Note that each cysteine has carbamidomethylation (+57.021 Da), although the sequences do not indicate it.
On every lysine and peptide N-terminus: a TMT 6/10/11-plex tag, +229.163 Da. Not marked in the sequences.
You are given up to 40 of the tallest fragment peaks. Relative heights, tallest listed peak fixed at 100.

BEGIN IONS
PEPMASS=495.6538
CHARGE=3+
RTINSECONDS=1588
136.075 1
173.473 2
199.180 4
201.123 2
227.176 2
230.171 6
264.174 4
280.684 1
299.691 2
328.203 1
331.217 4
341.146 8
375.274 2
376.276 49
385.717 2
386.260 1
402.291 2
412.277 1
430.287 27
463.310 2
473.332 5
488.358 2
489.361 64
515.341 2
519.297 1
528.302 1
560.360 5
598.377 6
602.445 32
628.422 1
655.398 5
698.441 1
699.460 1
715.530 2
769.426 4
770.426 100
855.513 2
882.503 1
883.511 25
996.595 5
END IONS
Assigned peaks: 199.180 (internal IL-CO), 227.176 (internal IL), 230.171 (intact tag), 331.217 (b1+), 341.146 (internal PAGD), 376.276 (y1+), 402.291 (a2+), 412.277 (b2-H2O+), 430.287 (b2+), 489.361 (y2+), 598.377 (b4+), 602.445 (y3+), 655.398 (b5+), 715.530 (y4+), 770.426 (b6+), 855.513 (a7+), 883.511 (b7+), 996.595 (b8+)
First choice: TVPAGDILIK - 99%
PTMs: only the fixed ones; Molecular formula: C63[13C]8H123N13[15N]2O18; Share of listed intensity explained: 88%; Backbone bonds with an ion: 8 of 9; Observed mass: 1483.940 Da

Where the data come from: The origin of the sample is Chlamydomonas reinhardtii. Recorded for this sample: material: extracellular vesicles from culture medium. The digesting enzyme was trypsin. Fragmentation by HCD; spectra measured on Orbitrap Fusion.